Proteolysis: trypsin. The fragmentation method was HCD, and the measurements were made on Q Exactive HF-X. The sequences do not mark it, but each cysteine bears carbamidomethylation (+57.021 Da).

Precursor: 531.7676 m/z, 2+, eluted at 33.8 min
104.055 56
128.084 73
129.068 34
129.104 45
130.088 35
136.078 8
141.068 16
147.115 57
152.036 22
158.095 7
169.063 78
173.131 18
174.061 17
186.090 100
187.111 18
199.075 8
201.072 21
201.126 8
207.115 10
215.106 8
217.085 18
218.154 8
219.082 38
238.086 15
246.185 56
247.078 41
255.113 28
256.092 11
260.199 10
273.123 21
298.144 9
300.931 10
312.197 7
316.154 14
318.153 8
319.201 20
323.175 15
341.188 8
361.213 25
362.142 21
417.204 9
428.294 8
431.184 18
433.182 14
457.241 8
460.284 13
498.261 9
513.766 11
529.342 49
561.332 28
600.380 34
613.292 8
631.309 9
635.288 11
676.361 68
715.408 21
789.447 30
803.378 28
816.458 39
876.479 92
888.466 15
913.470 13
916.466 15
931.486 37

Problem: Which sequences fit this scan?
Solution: MDTDAPLTAK
Confidence: 99%

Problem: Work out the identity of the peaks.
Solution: 104.06 -> imm(M); 129.10 -> y1-H2O; 130.09 -> y1-NH3; 147.12 -> y1; 201.13 -> y2-NH3; 218.15 -> y2; 219.08 -> a2; 247.08 -> b2; 312.20 -> internal-PLT; 319.20 -> y3; 457.24 -> y9-H2O 2+; 529.34 -> y5; 600.38 -> y6; 715.41 -> y7; 816.46 -> y8; 913.47 -> y9-H2O; 931.49 -> y9
Likely also present: GQSIDTVDVK (2+), giving 186.09 -> b2; 246.19 -> y2; 273.12 -> b3; 361.21 -> y3; 460.28 -> y4; 561.33 -> y5; 676.36 -> y6; 789.45 -> y7; 876.48 -> y8